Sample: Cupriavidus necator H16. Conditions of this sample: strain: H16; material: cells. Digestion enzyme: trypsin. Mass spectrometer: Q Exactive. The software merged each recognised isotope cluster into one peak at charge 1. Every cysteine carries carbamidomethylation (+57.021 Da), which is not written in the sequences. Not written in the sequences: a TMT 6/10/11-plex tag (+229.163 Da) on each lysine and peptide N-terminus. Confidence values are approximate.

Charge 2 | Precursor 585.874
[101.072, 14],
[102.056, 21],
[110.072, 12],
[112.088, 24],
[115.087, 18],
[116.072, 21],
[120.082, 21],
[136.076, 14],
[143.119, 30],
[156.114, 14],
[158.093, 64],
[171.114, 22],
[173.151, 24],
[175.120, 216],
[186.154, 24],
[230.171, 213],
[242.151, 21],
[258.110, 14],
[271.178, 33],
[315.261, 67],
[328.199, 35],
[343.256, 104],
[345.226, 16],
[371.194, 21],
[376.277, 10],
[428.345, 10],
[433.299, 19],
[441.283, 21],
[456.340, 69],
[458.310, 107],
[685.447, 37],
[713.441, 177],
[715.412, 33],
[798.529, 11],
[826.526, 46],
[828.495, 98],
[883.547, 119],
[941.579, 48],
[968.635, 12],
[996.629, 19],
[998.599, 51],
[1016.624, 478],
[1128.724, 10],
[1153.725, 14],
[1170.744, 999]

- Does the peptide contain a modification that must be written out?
  The answer is no.

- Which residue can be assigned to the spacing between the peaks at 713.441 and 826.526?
  The separation is 113.085, consistent with leucine or isoleucine (L/I) at residue mass 113.084.

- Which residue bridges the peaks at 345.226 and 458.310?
  The residue matching the gap of 113.084 is leucine or isoleucine (L/I), residue mass 113.084.

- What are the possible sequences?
  LLQELGLR
Confidence: 99%

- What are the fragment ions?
  101.072 -> Imm-Q, 102.056 -> Imm-E, 112.088 -> Imm-R-NH3, 158.093 -> y1-NH3, 175.120 -> y1, 230.171 -> tag ion, 271.178 -> y2-NH3, 315.261 -> a1, 328.199 -> y3-NH3, 343.256 -> b1, 345.226 -> y3, 371.194 -> int LQE, 428.345 -> a2, 441.283 -> y4-NH3, 456.340 -> b2, 458.310 -> y4, 685.447 -> a4, 713.441 -> b4, 715.412 -> y6, 798.529 -> a5, 826.526 -> b5, 828.495 -> y7, 883.547 -> b6, 968.635 -> a7, 996.629 -> b7, 1170.744 -> precursor

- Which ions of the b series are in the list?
  b1, b2, b4, b5, b6 and b7.

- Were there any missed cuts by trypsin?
  Missed sites: 0.

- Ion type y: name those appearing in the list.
  y1, y3, y4, y6 and y7.

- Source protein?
  Carbamoyl phosphate synthase large chain (carB2, Q0K8Y0), residues 685 to 692.